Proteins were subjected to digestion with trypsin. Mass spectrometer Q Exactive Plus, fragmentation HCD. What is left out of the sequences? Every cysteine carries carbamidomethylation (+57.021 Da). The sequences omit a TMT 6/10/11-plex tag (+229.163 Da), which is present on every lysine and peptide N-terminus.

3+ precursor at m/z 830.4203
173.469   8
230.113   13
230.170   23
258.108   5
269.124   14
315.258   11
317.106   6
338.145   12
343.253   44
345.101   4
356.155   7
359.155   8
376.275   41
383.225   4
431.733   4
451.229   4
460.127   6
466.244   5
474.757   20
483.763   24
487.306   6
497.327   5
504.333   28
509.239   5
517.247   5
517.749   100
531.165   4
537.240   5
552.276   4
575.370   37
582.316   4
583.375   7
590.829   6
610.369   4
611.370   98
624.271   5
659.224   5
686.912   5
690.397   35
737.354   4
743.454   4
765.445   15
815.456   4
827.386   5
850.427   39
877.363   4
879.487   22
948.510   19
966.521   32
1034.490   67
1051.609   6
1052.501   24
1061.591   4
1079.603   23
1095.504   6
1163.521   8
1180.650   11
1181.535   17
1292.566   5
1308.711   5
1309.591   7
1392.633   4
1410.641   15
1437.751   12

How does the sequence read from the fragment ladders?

Since the precursor at m/z 830.4203 has charge 3+, its neutral mass is 2488.239 Da.

y series, read from the C-terminus, starting from water plus a proton (19.018):
y1 376.275: +357.257 = K(+229.16)
y2 504.333: +128.058 = Q
y3 575.370: +71.037 = A
y4 690.397: +115.027 = D
y5 850.427: +160.030 = C(+57.02)
y(n) 1052.501: +202.074 = possibly A + M, or D + S (order not shown)
y(n) 1181.535: +129.034 = E
y(n) 1309.591: +128.056 = Q
y(n) 1410.641: +101.050 = T
From: last y ion; to: whole peptide (MH+); difference: 1078.61 = a gap (residues unknown)

b ladder (N-terminus first), start = proton (1.007):
b1 343.253: +342.246 = L/I with the terminal +229.16
b3 497.327: +154.074 = possibly G + P (order not shown)
b4 611.370: +114.043 = N
b6 765.445: +154.075 = possibly G + P (order not shown)
b7 879.487: +114.042 = N
b8 966.521: +87.034 = S
b9 1079.603: +113.082 = L/I
b10 1180.650: +101.047 = T
b11 1308.711: +128.061 = Q
b12 1437.751: +129.040 = E

What the steps support is L{154.074}N{154.075}NSLTQE{202.074}CDAQK; they leave the rest open. Each L may be isoleucine.

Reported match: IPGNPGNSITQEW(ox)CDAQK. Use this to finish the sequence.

154.074 = PG (calculated 154.074)
154.075 = PG (calculated 154.074)
202.074 = W(ox) (calculated 202.074)
Whole peptide: calculated 2488.242 Da, measured 2488.239.

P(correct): 90%
Peak labels: {"y1": 376.275, "y2": 504.333, "y3": 575.370, "y4": 690.397, "y5": 850.427, "y6": 1052.501, "y7": 1181.535, "y8": 1309.591, "y9": 1410.641, "b1": 343.253, "b3": 497.327, "b4": 611.370, "b6": 765.445, "b7": 879.487, "b8": 966.521, "b9": 1079.603, "b10": 1180.650, "b11": 1308.711, "b12": 1437.751, "y2-17": 487.306, "y6-18": 1034.490, "y6-18^2+": 517.749, "y8-17": 1292.566, "y9-18": 1392.633, "b8-18": 948.510, "b9-18": 1061.591, "a1": 315.258, "a4": 583.375, "a9": 1051.609, "internal-TQ": 230.113, "internal-QE": 258.108, "internal-PGN": 269.124, "internal-PGNS": 356.155, "internal-TQE": 359.155, "internal-PGNPGN": 537.240, "cleaved tag": 230.170}